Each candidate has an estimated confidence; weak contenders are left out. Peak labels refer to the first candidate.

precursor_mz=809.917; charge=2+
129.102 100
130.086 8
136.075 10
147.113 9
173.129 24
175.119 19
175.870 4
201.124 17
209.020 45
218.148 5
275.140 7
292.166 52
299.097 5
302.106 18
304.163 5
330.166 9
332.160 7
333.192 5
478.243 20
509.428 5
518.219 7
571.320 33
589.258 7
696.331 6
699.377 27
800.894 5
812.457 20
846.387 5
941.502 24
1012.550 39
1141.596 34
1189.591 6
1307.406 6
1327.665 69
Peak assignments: 175.119 -> y1, 304.163 -> y2, 571.320 -> y5, 699.377 -> y6, 812.457 -> y7, 941.502 -> y8, 1012.550 -> y9, 1141.596 -> y10, 1327.665 -> y11, 292.166 -> b2, 478.243 -> b3, 275.140 -> b2-NH3, 800.894 -> parent-H2O^2, 136.075 -> imm(Y)
Rank 1: YKWEAEIQGPLER 99%
PTMs: none
Bonds covered: 9 of 12
Observed mass: 1617.819 Da
Residues whose order the peaks leave open: Y1-K2, G9-L11

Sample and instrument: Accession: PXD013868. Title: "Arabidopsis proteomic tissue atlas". Material from Arabidopsis thaliana was analysed. Proteins were cut into peptides with trypsin. How were the spectra acquired? On Q Exactive HF, using HCD.